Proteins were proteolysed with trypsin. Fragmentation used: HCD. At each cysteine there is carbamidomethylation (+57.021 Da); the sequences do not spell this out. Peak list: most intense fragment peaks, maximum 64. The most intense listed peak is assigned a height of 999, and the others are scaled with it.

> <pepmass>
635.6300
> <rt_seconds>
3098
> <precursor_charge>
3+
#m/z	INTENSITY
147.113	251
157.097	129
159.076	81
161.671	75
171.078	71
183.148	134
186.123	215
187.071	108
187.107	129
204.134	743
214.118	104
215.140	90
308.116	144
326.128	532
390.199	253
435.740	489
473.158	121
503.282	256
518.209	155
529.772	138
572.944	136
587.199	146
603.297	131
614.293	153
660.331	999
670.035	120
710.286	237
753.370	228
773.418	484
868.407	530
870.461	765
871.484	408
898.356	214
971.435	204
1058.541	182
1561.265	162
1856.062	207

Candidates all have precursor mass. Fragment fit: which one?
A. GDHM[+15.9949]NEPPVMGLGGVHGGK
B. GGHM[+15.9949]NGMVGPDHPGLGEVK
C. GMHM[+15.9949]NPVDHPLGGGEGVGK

The answer is C.

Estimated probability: 0.98
Peak assignments:
- y8, 660.331
- y10, 870.461
- y2, 204.134
- b3, 326.128
- y10++, 435.740
- y9, 773.418
- y1, 147.113
- y2-H2O, 186.123
- b8, 898.356
- b9++, 518.209
- precursor-CH4SO+++, 614.293
- b5, 587.199
- b3-H2O, 308.116
- y17+++, 572.944
- int(GV), 157.097
- y2-NH3, 187.107
- b4, 473.158
- int(GE), 187.071
- int(GVG), 214.118
- int(GE-CO), 159.076